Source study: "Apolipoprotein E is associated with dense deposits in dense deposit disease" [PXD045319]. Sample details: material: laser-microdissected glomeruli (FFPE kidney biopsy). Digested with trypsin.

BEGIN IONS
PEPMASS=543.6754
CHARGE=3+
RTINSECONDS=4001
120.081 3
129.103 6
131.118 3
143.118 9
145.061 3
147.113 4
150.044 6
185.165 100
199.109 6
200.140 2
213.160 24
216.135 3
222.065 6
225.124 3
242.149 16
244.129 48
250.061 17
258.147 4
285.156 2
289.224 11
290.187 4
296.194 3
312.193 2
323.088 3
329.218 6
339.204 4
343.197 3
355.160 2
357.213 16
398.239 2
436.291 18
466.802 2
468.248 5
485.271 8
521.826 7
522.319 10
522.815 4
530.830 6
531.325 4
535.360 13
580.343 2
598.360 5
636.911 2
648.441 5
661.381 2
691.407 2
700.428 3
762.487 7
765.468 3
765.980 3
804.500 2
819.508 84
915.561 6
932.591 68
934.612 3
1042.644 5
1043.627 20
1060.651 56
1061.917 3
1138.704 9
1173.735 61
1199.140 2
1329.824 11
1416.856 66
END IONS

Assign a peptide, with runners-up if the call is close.
VISGVLQLGNIVFK[+14.0157]K - probable, 90%

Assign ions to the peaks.
120.081: Imm-F | 129.103: y1-18 | 145.061: internal-SG | 147.113: y1 | 185.165: a2 | 213.160: b2 | 242.149: internal-LQ | 244.129: internal-SGV | 258.147: internal-ISG | 285.156: internal-LGN | 289.224: y2 | 290.187: internal-FK[+14.0157] | 329.218: a4 | 339.204: b4-18 | 357.213: b4 | 398.239: internal-GVLQ | 436.291: y3 | 466.802: y8^2 | 522.319: y9-17^2 | 530.830: y9^2 | 535.360: y4 | 636.911: y11^2 | 648.441: y5 | 762.487: y6 | 765.468: y14^2 | 819.508: y7 | 915.561: y8-17 | 932.591: y8 | 1043.627: y9-17 | 1060.651: y9 | 1173.735: y10 | 1329.824: y12 | 1416.856: y13